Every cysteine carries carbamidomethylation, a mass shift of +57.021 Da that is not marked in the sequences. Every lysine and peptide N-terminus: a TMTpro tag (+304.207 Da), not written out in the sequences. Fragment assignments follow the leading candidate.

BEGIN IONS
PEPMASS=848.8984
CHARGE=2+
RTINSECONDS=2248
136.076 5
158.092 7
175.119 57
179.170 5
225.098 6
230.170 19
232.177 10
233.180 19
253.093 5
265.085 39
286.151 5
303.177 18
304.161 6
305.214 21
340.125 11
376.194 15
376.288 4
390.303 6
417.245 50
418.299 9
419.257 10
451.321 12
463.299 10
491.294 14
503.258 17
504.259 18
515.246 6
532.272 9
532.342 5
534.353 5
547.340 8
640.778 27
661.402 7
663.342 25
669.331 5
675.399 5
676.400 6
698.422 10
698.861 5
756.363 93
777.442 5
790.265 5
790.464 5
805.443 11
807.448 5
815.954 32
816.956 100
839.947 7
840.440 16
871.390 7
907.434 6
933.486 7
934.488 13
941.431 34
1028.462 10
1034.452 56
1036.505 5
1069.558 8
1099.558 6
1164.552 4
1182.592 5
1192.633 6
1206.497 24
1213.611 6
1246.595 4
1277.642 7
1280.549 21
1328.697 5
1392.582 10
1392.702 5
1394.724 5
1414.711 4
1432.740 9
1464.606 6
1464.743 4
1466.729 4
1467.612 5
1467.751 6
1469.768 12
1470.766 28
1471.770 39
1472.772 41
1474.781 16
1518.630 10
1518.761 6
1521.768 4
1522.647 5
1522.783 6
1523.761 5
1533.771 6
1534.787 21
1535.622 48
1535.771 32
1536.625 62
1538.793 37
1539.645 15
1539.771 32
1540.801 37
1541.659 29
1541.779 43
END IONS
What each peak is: 175.119: y_1 +R, 304.161: y_2 +E, 417.245: y_3 +I, 532.272: y_4 +D, 669.331: y_5 +H, 756.363: y_6 +S, 871.390: y_7 +D, 1034.452: y_8 +Y, 1206.497: y_10 +GD, 491.294: b_1 +W, 663.342: b_3 +GD, 941.431: b_5 +YD, 1028.462: b_6 +S, 1280.549: b_8 +HD, 640.778: b_8++, 158.092: y_1-NH3, 286.151: y_2-H2O, 515.246: y_4-NH3, 463.299: a_1, 340.125: internal-DSH, 136.076: Imm-Y, 305.214: cleaved tag
First choice: WGDYDSHDIER 0.99
Precursor mass error: +0.5 ppm; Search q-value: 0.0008; Neutral mass: 1695.782 Da

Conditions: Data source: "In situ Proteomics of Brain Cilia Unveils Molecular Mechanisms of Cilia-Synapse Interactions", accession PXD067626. The sample is from Mus musculus. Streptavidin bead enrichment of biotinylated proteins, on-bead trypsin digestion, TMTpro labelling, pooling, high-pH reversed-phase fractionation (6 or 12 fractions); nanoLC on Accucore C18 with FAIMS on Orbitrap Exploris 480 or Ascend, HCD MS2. Sample conditions: extract: streptavidin-enriched biotinylated proteins; fraction: fraction 3. Proteins were cut into peptides with trypsin. Fragmentation was done with HCD.